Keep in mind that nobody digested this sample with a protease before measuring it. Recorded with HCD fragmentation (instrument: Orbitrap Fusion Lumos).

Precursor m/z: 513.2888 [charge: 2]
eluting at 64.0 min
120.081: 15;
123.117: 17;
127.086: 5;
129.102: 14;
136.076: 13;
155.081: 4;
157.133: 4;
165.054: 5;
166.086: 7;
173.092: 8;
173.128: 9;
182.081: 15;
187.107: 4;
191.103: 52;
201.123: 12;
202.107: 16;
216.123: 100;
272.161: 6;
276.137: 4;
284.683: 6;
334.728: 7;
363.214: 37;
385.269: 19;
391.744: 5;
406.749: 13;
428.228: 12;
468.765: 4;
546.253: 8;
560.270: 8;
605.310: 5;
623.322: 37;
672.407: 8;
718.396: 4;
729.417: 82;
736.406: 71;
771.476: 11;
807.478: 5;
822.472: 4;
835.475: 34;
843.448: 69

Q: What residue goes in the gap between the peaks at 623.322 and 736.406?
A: The two peaks differ by 113.084; this matches leucine or isoleucine (L/I), residue mass 113.084.

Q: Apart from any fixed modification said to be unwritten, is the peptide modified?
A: Yes; oxidation on M2.

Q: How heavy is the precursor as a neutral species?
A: M = (m/z − 1.00728) × 2 = 1024.563 Da.

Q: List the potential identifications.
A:
#1 KM(ox)TFVIVTA, probability 0.99

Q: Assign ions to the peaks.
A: 120.081 Imm-F | 173.092 y2-H2O | 191.103 y2 | 272.161 y3-H2O | 276.137 b2 | 468.765 b8++ | 605.310 b5-H2O | 623.322 b5 | 672.407 b6-CH4SO | 718.396 b6-H2O | 736.406 b6 | 771.476 b7-CH4SO | 807.478 a7 | 835.475 b7

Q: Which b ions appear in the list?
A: b2, b5, b6, b7 and b8.